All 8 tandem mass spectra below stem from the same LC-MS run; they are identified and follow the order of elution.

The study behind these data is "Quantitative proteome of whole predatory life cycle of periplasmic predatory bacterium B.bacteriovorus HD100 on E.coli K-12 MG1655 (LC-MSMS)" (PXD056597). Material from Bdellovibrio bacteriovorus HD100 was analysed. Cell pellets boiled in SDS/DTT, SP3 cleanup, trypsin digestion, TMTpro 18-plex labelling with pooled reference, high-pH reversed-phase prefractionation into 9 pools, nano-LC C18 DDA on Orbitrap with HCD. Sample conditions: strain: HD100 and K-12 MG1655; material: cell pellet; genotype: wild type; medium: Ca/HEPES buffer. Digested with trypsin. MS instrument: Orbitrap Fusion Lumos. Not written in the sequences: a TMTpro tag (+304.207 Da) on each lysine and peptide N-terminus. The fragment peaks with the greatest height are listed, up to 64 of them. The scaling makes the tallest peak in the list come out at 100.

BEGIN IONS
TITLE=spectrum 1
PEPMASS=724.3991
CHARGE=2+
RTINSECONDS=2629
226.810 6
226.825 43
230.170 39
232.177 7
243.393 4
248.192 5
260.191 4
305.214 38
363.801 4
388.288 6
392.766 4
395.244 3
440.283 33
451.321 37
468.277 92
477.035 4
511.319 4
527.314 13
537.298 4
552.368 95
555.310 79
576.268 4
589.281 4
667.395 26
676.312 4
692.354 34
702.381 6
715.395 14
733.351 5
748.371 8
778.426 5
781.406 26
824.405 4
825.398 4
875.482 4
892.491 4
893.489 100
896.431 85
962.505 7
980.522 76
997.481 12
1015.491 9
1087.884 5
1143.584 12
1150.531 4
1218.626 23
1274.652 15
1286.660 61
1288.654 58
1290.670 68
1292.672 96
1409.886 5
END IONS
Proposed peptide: YSPEDTK [99%]
Elemental formula: C52[13C]14H104N10[15N]4O21; Explained intensity: 57%; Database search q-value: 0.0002
Fragment ions:
mz,ion
451.321,y1
552.368,y2
667.395,y3
893.489,y5
980.522,y6
468.277,b1
555.310,b2
781.406,b4
896.431,b5
997.481,b6
778.426,y4-H2O
875.482,y5-H2O
962.505,y6-H2O
537.298,b2-H2O
440.283,a1
527.314,a2
715.395,prec-H2O++
305.214,cleaved tag

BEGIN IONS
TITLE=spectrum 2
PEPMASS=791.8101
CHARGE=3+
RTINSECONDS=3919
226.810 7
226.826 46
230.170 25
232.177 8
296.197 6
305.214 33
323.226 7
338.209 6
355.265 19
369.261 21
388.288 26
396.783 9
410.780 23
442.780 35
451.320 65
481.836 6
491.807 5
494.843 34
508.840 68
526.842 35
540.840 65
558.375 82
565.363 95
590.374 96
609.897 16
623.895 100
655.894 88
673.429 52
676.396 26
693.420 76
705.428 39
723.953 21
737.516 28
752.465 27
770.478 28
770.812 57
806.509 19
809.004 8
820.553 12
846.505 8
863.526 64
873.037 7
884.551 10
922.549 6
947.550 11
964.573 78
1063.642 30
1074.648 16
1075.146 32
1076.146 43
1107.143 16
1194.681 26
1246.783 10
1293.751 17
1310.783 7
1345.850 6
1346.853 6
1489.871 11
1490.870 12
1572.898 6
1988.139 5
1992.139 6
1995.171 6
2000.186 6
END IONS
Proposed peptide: KM(ox)PVVMVTGLQNK [99%]
Elemental formula: C87[13C]21H188N20[15N]6O27S2; Explained intensity: 58%; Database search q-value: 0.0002
Fragment ions:
mz,ion
451.320,y1
565.363,y2
693.420,y3
806.509,y4
863.526,y5
964.573,y6
1063.642,y7
1194.681,y8
1293.751,y9
1489.871,y11
737.516,b1
369.261,b1++
884.551,b2
442.780,b2++
540.840,b4++
590.374,b5++
1310.783,b6
655.894,b6++
705.428,b7++
676.396,y3-NH3
846.505,y5-NH3
947.550,y6-NH3
820.553,b2-CH4SO
1246.783,b6-CH4SO
1345.850,b7-CH4SO
770.478,prec-CH4SO+++
296.197,internal PVV
305.214,cleaved tag
770.812,prec-CH4SO+++ iso1
1346.853,b7-CH4SO iso1
1490.870,y11 iso1

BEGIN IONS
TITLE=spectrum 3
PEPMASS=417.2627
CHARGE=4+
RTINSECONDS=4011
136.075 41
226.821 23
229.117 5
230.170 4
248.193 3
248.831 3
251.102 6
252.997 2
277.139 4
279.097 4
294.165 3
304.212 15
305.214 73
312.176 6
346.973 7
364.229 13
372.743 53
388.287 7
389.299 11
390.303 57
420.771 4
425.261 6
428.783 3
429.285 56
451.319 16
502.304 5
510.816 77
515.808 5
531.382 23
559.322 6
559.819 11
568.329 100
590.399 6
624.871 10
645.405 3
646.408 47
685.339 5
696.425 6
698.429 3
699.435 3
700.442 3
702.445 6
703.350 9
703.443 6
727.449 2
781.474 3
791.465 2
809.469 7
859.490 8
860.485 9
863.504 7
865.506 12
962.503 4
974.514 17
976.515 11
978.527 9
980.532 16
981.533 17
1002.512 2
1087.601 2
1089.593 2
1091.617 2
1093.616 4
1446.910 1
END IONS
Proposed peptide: LLDYLHRK [99%]
Elemental formula: C65[13C]14H130N16[15N]4O18; Explained intensity: 72%; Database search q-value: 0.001
Fragment ions:
mz,ion
451.319,y1
304.212,y2++
372.743,y3++
248.831,y3+++
429.285,y4++
510.816,y5++
568.329,y6++
624.871,y7++
531.382,b2
646.408,b3
809.469,b4
727.449,y3-NH3
364.229,y3-NH3++
420.771,y4-NH3++
502.304,y5-NH3++
559.322,y6-H2O++
559.819,y6-NH3++
791.465,b4-H2O
390.303,a1
781.474,a4
229.117,internal LD
251.102,internal DY-CO
279.097,internal DY
294.165,internal HR
136.075,Imm-Y
305.214,cleaved tag

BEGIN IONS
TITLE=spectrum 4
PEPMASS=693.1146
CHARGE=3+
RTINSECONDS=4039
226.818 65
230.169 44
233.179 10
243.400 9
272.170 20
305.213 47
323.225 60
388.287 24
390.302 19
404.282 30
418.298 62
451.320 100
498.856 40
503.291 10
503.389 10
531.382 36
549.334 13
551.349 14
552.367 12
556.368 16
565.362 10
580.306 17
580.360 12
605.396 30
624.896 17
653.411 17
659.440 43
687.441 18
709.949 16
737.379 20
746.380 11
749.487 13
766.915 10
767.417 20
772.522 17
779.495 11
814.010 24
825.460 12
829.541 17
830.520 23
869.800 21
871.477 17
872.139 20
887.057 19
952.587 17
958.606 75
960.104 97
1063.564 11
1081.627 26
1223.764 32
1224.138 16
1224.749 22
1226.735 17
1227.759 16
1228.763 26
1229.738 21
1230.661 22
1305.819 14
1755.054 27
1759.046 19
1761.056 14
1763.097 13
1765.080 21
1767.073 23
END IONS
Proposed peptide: LIQLGHDLKK [99%]
Elemental formula: C77[13C]21H168N18[15N]6O23; Explained intensity: 35%; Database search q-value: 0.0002
Fragment ions:
mz,ion
451.320,y1
498.856,y3++
556.368,y4++
624.896,y5++
1305.819,y6
653.411,y6++
709.949,y7++
830.520,y9++
418.298,b1
531.382,b2
659.440,b3
772.522,b4
829.541,b5
1081.627,b7
814.010,b9++
390.302,a1
503.389,a2
687.441,prec-NH3+++
305.213,cleaved tag

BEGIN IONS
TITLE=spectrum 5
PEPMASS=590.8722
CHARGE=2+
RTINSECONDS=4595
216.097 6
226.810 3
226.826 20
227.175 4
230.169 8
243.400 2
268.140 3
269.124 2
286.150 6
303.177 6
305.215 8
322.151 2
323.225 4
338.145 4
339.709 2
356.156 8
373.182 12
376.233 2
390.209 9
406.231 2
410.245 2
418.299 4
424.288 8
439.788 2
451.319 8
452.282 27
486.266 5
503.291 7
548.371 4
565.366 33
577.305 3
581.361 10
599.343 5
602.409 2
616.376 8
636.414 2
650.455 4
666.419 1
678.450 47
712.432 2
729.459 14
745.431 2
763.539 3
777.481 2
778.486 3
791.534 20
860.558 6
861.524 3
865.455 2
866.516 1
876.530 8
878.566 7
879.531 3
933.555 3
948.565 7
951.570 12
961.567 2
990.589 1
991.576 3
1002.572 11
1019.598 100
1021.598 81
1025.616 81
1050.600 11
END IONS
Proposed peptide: FILLSQR [99%]
Elemental formula: C49[13C]7H94N12[15N]2O13; Explained intensity: 34%; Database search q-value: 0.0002
Fragment ions:
mz,ion
303.177,y2
390.209,y3
503.291,y4
616.376,y5
729.459,y6
452.282,b1
565.366,b2
678.450,b3
791.534,b4
878.566,b5
286.150,y2-NH3
373.182,y3-NH3
486.266,y4-NH3
712.432,y6-NH3
860.558,b5-H2O
424.288,a1
650.455,a3
763.539,a4
305.215,cleaved tag

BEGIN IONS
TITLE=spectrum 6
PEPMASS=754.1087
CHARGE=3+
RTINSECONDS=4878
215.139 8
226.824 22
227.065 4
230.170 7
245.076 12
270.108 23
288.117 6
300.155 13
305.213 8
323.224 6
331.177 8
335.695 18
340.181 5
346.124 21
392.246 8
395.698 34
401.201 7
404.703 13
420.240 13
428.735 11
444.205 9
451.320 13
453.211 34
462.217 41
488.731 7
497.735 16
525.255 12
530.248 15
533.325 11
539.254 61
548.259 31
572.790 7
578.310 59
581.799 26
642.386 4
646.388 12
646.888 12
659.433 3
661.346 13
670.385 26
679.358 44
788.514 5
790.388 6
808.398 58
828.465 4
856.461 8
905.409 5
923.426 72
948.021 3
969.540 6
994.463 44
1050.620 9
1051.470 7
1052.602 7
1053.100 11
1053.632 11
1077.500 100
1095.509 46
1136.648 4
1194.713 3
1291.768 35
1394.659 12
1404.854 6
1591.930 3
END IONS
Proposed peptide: DLHWIPFIEKPTR [90%]
Elemental formula: C95[13C]14H168N22[15N]4O25; Explained intensity: 16%; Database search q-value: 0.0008
Fragment ions:
mz,ion
1194.713,y7
1291.768,y8
646.388,y8++
1404.854,y9
420.240,b1
533.325,b2
670.385,b3
335.695,b3++
856.461,b4
428.735,b4++
969.540,b5
392.246,a1
642.386,a3
828.465,a4
305.213,cleaved tag
646.888,y8++ iso1

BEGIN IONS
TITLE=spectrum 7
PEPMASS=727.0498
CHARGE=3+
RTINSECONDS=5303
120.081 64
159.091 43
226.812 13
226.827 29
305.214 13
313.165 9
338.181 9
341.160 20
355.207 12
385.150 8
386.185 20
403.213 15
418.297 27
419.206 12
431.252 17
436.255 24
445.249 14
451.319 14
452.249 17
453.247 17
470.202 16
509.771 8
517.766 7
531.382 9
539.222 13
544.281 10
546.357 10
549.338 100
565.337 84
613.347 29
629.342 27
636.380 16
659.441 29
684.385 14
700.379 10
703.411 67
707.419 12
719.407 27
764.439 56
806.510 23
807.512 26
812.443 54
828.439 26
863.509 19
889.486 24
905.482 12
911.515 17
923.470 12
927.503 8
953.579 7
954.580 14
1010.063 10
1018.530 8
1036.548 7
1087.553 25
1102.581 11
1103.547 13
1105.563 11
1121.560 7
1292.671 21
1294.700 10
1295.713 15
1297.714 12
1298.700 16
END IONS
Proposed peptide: MLPGWESFVGAAPIPM(ox)R [95%]; M(ox)LPGWESFVGAAPIPMR [5%]
Elemental formula: C94[13C]7H156N22[15N]2O25S2; Explained intensity: 45%; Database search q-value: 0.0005
Fragment ions for the leading candidate:
mz,ion
419.206,y3
629.342,y5
700.379,y6
828.439,y8
927.503,y9
436.255,b1
549.338,b2
703.411,b4
889.486,b5
1018.530,b6
1105.563,b7
355.207,y3-CH4SO
636.380,y6-CH4SO
707.419,y7-CH4SO
764.439,y8-CH4SO
863.509,y9-CH4SO
1087.553,b7-H2O
341.160,internal PGW
470.202,internal PGWE
120.081,Imm-F
159.091,Imm-W
305.214,cleaved tag

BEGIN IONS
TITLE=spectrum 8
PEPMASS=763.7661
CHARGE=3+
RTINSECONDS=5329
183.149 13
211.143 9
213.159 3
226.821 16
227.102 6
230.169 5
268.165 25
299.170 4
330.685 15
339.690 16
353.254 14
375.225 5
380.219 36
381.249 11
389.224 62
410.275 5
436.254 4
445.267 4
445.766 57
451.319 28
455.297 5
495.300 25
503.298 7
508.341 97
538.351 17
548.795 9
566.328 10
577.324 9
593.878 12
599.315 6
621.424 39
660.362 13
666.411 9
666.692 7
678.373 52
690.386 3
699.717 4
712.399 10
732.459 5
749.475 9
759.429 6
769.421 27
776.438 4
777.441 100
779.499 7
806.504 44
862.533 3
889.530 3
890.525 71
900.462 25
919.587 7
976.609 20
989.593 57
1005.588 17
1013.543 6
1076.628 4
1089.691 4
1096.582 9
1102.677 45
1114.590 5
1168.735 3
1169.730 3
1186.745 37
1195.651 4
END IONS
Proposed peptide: MYLGMLTVAPELQSK [99%]
Elemental formula: C91[13C]14H175N19[15N]4O28S2; Explained intensity: 29%; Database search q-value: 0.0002
Fragment ions:
mz,ion
451.319,y1
538.351,y2
666.411,y3
779.499,y4
1005.588,y6
503.298,y6++
1076.628,y7
436.254,b1
599.315,b2
712.399,b3
769.421,b4
900.462,b5
1013.543,b6
1114.590,b7
381.249,y4-H2O++
890.525,y5-H2O
445.766,y5-H2O++
1096.582,b7-H2O
1195.651,b8-H2O
268.165,internal VAP
Likely co-fragmented peptide: GTNTVIVLPIGIGQLGK (3+, m/z 763.48): y2 508.341, b3 577.324, y3 621.424, b4 678.373, b5 777.441, y5 806.504, y6 919.587, y7 976.609, b7 989.593, y8 1089.691, b8 1102.677, y9 1186.745